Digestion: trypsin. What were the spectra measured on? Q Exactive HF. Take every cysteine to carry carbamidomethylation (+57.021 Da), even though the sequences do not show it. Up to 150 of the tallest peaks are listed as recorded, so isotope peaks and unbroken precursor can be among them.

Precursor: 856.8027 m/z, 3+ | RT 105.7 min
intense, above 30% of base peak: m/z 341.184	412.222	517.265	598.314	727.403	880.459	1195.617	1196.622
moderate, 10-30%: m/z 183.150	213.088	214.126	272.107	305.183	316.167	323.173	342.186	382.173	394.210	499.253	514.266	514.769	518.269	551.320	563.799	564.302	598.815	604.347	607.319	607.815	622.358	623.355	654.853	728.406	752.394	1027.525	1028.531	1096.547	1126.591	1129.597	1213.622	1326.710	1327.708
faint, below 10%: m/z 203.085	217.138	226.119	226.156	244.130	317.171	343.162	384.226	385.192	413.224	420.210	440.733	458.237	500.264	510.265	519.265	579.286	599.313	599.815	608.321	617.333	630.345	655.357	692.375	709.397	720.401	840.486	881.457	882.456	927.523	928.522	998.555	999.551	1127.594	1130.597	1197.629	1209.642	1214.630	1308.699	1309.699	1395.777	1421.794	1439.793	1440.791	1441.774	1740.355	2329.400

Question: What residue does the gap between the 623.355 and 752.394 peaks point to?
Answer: For a gap of 129.039, the match is glutamate (E), with residue mass 129.043.

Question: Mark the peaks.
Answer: 305.183 -> y3 +KAS, 420.210 -> y4 +D, 517.265 -> y5 +P, 630.345 -> y6 +L, 727.403 -> y7 +P, 840.486 -> y8 +I, 927.523 -> y9 +S, 998.555 -> y10 +A, 1129.597 -> y11 +M, 382.173 -> b4, 510.265 -> b5 +K, 623.355 -> b6 +L, 752.394 -> b7 +E, 880.459 -> b8 +Q, 440.733 -> b8(2+), 1027.525 -> b9 +F, 514.266 -> b9(2+), 1126.591 -> b10 +V, 563.799 -> b10(2+), 1213.622 -> b11 +S, 607.319 -> b11(2+), 1326.710 -> b12 +I, 1439.793 -> b13 +L, 720.401 -> b13(2+), 499.253 -> y5-18, 709.397 -> y7-18, 1195.617 -> b11-18, 598.314 -> b11-18(2+), 1308.699 -> b12-18, 654.853 -> b12-18(2+), 1421.794 -> b13-18, 226.119 -> a3, 203.085 -> internal MA, 213.088 -> internal PD, 244.130 -> internal DK, 316.167 -> internal LMA, 341.184 -> internal PDK, 412.222 -> internal PDKA, 551.320 -> internal PLPDK, 622.358 -> internal PLPDKA, 317.171 -> internal LMA+i, 342.186 -> internal PDK+i, 413.224 -> internal PDKA+i, 514.769 -> b9(2+)+i, 518.269 -> y5+i, 564.302 -> b10(2+)+i, 598.815 -> b11-18(2+)+i, 599.313 -> b11-18(2+)+2i, 599.815 -> b11-18(2+)+3i, 607.815 -> b11(2+)+i, 608.321 -> b11(2+)+2i, 655.357 -> b12-18(2+)+i, 728.406 -> y7+i, 881.457 -> b8+i, 882.456 -> b8+2i, 928.522 -> y9+i, 999.551 -> y10+i, 1028.531 -> b9+i, 1127.594 -> b10+i, 1130.597 -> y11+i, 1196.622 -> b11-18+i, 1197.629 -> b11-18+2i, 1214.630 -> b11+i, 1309.699 -> b12-18+i, 1327.708 -> b12+i, 1440.791 -> b13+i

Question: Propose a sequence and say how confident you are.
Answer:
1. (-17.03)-QAAQKLEQFVSILMASIPLPDKAS (99%)

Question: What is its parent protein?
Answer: Purine nucleoside phosphorylase (PNP, P00491), residues 266 to 289.